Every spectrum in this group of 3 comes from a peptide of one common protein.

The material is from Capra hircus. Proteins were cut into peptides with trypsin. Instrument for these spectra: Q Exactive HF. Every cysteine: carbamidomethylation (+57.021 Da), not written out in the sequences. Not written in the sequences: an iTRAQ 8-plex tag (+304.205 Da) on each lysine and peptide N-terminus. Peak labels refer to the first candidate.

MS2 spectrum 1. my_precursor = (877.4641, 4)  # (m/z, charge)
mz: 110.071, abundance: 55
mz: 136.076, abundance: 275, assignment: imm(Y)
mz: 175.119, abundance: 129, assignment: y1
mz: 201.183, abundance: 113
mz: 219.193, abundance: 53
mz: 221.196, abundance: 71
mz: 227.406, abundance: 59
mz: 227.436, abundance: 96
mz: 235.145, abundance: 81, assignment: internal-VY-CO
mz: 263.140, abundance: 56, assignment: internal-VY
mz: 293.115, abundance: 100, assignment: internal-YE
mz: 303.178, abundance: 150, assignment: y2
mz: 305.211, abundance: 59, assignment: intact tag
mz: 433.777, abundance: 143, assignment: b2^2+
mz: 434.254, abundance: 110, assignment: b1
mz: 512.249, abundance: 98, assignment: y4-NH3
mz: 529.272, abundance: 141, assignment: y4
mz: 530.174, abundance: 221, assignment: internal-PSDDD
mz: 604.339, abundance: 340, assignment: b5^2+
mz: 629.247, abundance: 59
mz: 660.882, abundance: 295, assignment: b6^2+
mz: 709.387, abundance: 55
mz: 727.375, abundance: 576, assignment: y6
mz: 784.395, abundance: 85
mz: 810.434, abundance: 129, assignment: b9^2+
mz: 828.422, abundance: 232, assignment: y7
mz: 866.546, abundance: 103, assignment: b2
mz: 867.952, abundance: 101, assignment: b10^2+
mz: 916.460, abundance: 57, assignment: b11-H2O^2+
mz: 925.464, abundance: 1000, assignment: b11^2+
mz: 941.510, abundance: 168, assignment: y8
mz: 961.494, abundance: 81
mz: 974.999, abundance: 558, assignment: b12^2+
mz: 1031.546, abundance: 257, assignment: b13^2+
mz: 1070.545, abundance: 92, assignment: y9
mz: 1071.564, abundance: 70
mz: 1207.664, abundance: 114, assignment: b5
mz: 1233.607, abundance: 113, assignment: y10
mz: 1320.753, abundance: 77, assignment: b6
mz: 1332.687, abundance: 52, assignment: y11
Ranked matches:
1) EKPEDLPSDDDVLIVYELTPTPEQR (confidence 0.99)

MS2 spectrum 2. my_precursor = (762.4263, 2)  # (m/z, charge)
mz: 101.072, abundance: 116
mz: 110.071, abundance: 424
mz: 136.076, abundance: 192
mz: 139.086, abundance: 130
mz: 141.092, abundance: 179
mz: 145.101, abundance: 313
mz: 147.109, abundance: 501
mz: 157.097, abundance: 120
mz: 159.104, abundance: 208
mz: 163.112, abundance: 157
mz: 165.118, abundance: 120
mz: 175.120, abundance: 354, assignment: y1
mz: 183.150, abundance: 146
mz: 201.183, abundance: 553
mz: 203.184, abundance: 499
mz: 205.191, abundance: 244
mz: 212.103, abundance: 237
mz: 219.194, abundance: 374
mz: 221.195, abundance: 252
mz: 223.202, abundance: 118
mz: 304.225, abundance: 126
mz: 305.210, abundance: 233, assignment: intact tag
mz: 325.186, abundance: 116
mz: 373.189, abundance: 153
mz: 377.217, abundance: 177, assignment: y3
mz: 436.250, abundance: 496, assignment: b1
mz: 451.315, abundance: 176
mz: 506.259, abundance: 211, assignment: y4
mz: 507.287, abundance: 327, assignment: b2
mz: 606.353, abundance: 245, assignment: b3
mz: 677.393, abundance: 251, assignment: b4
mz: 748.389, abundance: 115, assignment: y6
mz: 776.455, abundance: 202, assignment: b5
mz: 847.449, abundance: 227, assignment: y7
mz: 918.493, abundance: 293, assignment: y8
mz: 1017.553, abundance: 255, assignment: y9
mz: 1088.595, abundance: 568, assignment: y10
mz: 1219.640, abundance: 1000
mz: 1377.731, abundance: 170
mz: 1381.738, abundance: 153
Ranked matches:
1) MAVAVLEETTR (confidence 0.99)

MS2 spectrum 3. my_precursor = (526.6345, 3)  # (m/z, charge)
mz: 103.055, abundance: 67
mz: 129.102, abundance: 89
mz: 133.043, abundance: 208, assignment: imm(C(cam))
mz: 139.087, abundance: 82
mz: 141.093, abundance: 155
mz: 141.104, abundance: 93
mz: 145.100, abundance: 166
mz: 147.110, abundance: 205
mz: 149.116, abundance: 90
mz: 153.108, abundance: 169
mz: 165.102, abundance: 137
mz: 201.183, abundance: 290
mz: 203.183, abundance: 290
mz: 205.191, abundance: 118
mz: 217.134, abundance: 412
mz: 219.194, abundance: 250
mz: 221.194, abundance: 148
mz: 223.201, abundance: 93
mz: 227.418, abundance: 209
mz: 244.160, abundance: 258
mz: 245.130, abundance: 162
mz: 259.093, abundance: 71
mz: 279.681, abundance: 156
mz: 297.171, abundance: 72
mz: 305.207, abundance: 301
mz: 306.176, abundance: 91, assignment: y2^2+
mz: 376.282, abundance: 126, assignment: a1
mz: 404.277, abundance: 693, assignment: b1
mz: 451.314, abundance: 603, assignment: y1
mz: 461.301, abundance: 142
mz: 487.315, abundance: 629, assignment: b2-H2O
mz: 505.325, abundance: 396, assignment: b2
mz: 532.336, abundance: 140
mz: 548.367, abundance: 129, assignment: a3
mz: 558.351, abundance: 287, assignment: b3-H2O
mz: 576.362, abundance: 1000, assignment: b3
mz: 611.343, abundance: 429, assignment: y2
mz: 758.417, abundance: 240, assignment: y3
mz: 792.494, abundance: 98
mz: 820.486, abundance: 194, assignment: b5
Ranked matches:
1) VTAPFFCK (confidence 0.99)

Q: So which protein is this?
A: E3 SUMO-protein ligase RanBP2 (RANBP2, A0A452EEB3).